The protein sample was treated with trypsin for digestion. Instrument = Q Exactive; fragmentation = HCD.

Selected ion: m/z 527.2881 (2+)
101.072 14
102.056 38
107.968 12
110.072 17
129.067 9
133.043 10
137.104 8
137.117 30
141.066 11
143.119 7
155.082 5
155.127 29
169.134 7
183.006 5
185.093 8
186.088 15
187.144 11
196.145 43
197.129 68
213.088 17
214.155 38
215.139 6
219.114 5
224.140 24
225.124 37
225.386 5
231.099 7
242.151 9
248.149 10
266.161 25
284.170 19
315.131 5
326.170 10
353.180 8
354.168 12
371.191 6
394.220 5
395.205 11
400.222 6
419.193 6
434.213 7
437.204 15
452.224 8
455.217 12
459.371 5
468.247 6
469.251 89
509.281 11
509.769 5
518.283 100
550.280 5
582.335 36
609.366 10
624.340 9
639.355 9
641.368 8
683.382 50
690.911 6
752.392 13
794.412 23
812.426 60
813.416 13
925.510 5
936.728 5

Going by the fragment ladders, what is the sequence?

Neutral mass 1052.562 Da (precursor m/z 527.2881, 2+).

y ions, from the C-terminus, starting at water plus a proton (19.018):
y1 155.127: +136.109 = K(+8.01)
y2 284.170: +129.043 = E
y4 469.251: +185.081 = maybe A + N, or G + Q; order not shown
y5 582.335: +113.084 = L/I
y6 683.382: +101.047 = T
y7 812.426: +129.044 = E
y8 925.510: +113.084 = L/I
Taking the last y ion from MH+ leaves 128.06 = Q

The b ladder begins at 1.007 (a proton) and is read from the N-terminus:
b2 242.151: +241.144 = maybe L/I + Q; order not shown
b3 371.191: +129.040 = E

What the steps support is QLETL[185.081]EK(+8.01); they leave the rest open. Mass does not tell L from I, so L stands for either.

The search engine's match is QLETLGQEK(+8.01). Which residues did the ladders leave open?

GQ weighs 185.080, for the gap of 185.081.
The whole peptide comes to 1052.559 Da, against 1052.562 measured.

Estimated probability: 0.99
Ions assigned: a1 (101.072), immonium E (102.056), y1-18 (137.117), y1 (155.127), GQ internal (186.088), TL-28 internal (187.144), TL-18 internal (197.129), ET-18 internal (213.088), a2 (214.155), TL internal (215.139), b2-18 (224.140), b2-17 (225.124), ET internal (231.099), b2 (242.151), y2-18 (266.161), y2 (284.170), GQE internal (315.131), b3-18 (353.180), b3-17 (354.168), b3 (371.191), y3-18 (394.220), y3-17 (395.205), TLGQ internal (400.222), y4-17 (452.224), b4-17 (455.217), y4 (469.251), p-18^2 (518.283), y5 (582.335), b6-18 (624.340), y6 (683.382), b7-18 (752.392), y7-18 (794.412), y7 (812.426), y8 (925.510)